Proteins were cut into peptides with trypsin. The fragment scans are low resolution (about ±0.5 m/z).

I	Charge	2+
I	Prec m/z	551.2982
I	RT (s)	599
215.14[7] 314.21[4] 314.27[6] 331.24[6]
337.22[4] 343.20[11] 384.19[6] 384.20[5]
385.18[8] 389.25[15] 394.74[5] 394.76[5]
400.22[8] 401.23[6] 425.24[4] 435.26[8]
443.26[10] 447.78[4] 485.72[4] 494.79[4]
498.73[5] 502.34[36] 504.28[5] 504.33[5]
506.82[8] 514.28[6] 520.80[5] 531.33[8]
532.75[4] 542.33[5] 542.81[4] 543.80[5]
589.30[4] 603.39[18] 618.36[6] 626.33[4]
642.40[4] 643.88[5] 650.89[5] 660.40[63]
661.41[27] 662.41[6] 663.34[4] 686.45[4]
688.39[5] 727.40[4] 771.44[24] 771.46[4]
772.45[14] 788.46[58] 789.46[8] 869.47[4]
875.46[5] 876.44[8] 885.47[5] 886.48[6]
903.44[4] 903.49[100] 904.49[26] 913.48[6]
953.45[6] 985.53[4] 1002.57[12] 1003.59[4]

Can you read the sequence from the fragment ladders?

Precursor: m/z 551.2982; charge: 2+; neutral mass: 1100.582 Da.

y series (read from the C-terminus; start 19.018, water plus a proton):
y? 389.25: +370.23 = an unread stretch
y? 502.34: +113.09 = L/I
y? 603.39: +101.05 = T
y? 660.40: +57.01 = G
y? 788.46: +128.06 = K/Q
y? 903.49: +115.03 = D
y? 1002.57: +99.08 = V
MH+ exceeds the last y ion by 99.02, corresponding to V

Together the steps give VVD(K/Q)GTL[370.23], with each open stretch written as its mass. L is written for L/I.

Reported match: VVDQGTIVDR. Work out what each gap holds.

370.23 Da is VDR, whose residues add up to 370.196.
Its calculated mass is 1100.583 Da, and the precursor gives 1100.582.

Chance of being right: 99%
Ions assigned:
y8+: 903.49
y6+: 660.40
y7+: 788.46
y4+: 502.34
y6+ isotope: 661.41
y8+ isotope: 904.49
y7-NH3+: 771.44
y5+: 603.39
y3+: 389.25
y9+: 1002.57
y8-H2O++: 443.26
y7+ isotope: 789.46
y8-NH3+: 886.48
b3+: 314.27
y7++: 394.76
y8-H2O+: 885.47
y9+ isotope: 1003.59
b4-NH3+: 425.24
y6-H2O+: 642.40
y9-NH3+: 985.53